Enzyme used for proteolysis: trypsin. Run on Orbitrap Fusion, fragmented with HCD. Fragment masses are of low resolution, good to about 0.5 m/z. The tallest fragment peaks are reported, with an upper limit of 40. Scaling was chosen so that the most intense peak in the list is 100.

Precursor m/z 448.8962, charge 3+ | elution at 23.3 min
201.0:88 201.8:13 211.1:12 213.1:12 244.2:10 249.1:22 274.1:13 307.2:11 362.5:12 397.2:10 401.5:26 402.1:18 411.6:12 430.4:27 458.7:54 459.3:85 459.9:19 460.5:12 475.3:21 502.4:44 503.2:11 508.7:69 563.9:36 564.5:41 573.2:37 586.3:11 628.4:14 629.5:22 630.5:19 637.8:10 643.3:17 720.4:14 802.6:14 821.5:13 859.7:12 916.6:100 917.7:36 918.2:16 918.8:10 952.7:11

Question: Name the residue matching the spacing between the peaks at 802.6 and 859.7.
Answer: Delta = 57.1; match: glycine (G) (residue mass 57.0).

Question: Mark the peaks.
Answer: y2 +VR 274.1; y4 +EV 502.4; y7 +GDK 802.6; y7(2+) 402.1; y8 +G 859.7; y8(2+) 430.4; y9 +G 916.6; y9(2+) 458.7; y10(2+) +V 508.7; y11(2+) +E 573.2; b2 +AE 201.0; y9+i 917.7

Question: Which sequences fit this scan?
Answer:
1) AEEVGGGDKEVVR: very strong

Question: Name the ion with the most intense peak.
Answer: The identity of the m/z 916.6 peak is y9: the last 9 residues (GGGDKEVVR), charge 1+.